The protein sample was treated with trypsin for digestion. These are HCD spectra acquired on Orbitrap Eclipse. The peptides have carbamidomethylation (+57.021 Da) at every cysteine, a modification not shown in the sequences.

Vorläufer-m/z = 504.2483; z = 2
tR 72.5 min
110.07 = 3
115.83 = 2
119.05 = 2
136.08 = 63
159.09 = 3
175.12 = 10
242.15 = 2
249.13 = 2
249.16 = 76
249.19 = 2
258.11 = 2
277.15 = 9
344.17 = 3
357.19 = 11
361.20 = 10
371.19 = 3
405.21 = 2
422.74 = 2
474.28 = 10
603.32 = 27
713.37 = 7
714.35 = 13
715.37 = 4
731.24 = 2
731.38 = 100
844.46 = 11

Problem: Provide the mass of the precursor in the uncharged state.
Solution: 1006.482 Da, the result of (m/z minus 1.00728) times 2.

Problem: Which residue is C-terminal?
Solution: Arginine [R].

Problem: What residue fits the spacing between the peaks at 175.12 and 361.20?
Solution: Observed difference: 186.08. Matching residue: tryptophan (W). Residue mass: 186.08.

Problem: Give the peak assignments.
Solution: imm W at 159.09 | y(1) at 175.12 | internal QL at 242.15 | internal EQ at 258.11 | y(2)-NH3 at 344.17 | y(5)-H2O²⁺ at 357.19 | y(2) at 361.20 | internal EQL at 371.19 | y(4) at 603.32 | y(5)-H2O at 713.37 | y(5)-NH3 at 714.35 | y(5) at 731.38

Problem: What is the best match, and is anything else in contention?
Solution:
  FEQLEWR (highly likely, 95%)

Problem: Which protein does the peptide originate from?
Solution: Bromodomain and WD repeat-containing protein 1 (Brwd1, A0A9J7FYJ1), residues 397 to 403; the same sequence is also encoded elsewhere (other genes: 2).

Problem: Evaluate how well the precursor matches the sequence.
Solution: The calculated value is m/z 504.2509, and the resulting error is -5.1 ppm.

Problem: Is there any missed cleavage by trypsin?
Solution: It has none.